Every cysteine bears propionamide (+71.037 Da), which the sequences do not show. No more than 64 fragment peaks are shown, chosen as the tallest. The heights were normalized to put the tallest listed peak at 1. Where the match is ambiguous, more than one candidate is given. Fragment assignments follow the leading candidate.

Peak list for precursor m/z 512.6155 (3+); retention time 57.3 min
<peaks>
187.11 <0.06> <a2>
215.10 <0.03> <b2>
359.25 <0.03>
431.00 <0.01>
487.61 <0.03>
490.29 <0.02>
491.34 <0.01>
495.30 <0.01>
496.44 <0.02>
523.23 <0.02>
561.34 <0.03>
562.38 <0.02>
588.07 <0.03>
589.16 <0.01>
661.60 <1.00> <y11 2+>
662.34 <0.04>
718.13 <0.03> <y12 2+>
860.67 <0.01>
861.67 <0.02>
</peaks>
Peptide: TLFENVKDLSEIK (fairly confident, 90%)
Modified residues: none | Elemental formula: C69H114N16O23 | Monoisotopic mass: 1534.8243 Da | Precursor error: +0.3 ppm | Share of listed intensity explained: 79% | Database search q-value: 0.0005 | Residues whose order the peaks leave open: F3-K13

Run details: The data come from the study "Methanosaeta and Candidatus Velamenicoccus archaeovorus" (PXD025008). Conditions of this sample: run type: fraction series; organism: Methanosaeta and Candidatus Velamenicoccus archaeovorus (enrichment culture); material: cells; medium: methanogenic medium with limonene as carbon source; fraction: gel slice 10. Enzyme used for proteolysis: trypsin. MS instrument: LTQ Orbitrap Velos | fragmentation: CID. The fragment scans are low resolution (about ±0.5 m/z).